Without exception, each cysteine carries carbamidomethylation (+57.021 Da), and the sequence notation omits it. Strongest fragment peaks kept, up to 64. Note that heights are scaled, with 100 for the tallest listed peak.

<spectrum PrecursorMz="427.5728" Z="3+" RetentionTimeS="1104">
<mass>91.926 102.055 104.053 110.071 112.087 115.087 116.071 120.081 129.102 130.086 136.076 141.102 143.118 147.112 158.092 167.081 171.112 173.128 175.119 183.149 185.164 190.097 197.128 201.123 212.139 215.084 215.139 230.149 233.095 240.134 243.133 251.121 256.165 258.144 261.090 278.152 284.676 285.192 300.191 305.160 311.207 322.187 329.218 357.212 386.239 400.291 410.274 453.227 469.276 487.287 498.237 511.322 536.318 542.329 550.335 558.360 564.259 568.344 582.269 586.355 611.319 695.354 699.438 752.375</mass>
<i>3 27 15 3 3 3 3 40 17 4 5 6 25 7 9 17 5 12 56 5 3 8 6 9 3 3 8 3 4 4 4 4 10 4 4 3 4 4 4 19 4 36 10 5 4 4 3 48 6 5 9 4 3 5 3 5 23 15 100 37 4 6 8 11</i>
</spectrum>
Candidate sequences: {"KTVVTGIEMFR": "99%"}
PTMs: none | Precursor mass error: +0.6 ppm | Share of listed intensity explained: 80% | Precursor neutral mass: 1279.697 Da | Order not fixed by the main ion series: K1-T2, V4-T5
Peak assignments: 102.055 [Imm-E], 104.053 [Imm-M], 112.087 [Imm-R-NH3], 120.081 [Imm-F], 143.118 [int(GI-CO)], 158.092 [y1-NH3], 171.112 [int(GI)], 173.128 [int(TV-CO)], 175.119 [y1], 201.123 [int(TV)], 212.139 [b2-H2O], 215.139 [int(IE-CO)], 230.149 [b2], 233.095 [int(EM-CO)], 240.134 [int(VTG-H2O)], 243.133 [int(IE)], 256.165 [b5-H2O 2+], 258.144 [int(VTG)], 261.090 [int(EM)], 284.676 [b6-H2O 2+], 300.191 [int(TVV)], 305.160 [y2-NH3], 311.207 [b3-H2O], 322.187 [y2], 329.218 [b3], 357.212 [int(VVTG)], 410.274 [b4-H2O], 453.227 [y3], 511.322 [b5-H2O], 558.360 [a6], 564.259 [y4-H2O], 568.344 [b6-H2O], 582.269 [y4], 586.355 [b6], 695.354 [y5], 699.438 [b7], 752.375 [y6]

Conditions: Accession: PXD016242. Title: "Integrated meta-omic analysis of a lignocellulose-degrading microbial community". A cellulose-degrading, methane-producing microbial consortium (SEM1b) enriched from a biogas reactor was grown on spruce cellulose and sampled over its life cycle at eight time points in triplicate flasks. Metaproteomics, with metatranscriptomics and metabolomics, was used to estimate absolute protein and RNA levels and protein-to-RNA ratios per population over time. Sample details: organism: SEM1b microbial consortium (Ruminiclostridium thermocellum, Coprothermobacter proteolyticus, Methanothermobacter thermautotrophicus and others); material: cells from culture; medium: spruce cellulose medium; time: 18 h. Digestion: trypsin. Instrument and fragmentation method: Q Exactive, HCD.